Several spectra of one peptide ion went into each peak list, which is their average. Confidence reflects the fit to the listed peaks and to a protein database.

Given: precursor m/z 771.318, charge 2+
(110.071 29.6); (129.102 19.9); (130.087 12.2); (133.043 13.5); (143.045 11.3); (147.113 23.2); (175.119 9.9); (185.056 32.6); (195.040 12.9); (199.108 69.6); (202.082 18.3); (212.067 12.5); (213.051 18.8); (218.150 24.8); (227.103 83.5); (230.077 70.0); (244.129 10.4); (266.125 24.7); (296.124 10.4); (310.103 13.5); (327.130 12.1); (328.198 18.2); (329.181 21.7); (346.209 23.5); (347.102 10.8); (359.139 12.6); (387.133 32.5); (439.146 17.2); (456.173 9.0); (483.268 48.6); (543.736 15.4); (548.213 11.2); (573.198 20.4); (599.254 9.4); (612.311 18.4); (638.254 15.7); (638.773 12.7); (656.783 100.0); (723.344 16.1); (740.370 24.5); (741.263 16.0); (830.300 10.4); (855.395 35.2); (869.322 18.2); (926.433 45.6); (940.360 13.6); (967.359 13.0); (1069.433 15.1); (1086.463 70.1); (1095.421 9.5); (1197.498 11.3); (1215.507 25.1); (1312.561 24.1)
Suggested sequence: DNPEC[Carbamidomethyl]ADQEHQAK [99%]
Chemical formula: C60H92N20O26S | Matched intensity: 83% | Backbone bonds with an ion: 11 of 12 | Protein match: Phosphoribosylformylglycinamidine synthase (purL, P15254) | Taxon: Escherichia coli | Order not shown by the fragments: D1-N2
Marked peaks:
- y1, 147.113
- y2, 218.150
- y3, 346.209
- y4, 483.268
- y5, 612.311
- y6, 740.370
- y7, 855.395
- y8, 926.433
- y9, 1086.463
- y9(2+), 543.736
- y10, 1215.507
- y11, 1312.561
- y11(2+), 656.783
- b2, 230.077
- b3, 327.130
- b4, 456.173
- y1-H2O, 129.102
- y1-NH3, 130.087
- y3-H2O, 328.198
- y3-NH3, 329.181
- y6-NH3, 723.344
- y9-NH3, 1069.433
- y10-H2O, 1197.498
- y10-H2O(2+), 599.254
- b2-H2O, 212.067
- b2-NH3, 213.051
- b3-NH3, 310.103
- b4-NH3, 439.146
- a2, 202.082
- int(PE-CO), 199.108
- int(PE), 227.103
- int(HQ), 266.125
- int(C[Carbamidomethyl]AD), 347.102
- int(PEC[Carbamidomethyl]), 387.133
- int(PEC[Carbamidomethyl]AD), 573.198
- immonium H, 110.071
- immonium C(cam), 133.043

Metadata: Sample source (organism): Escherichia coli. How were the ions fragmented? By HCD.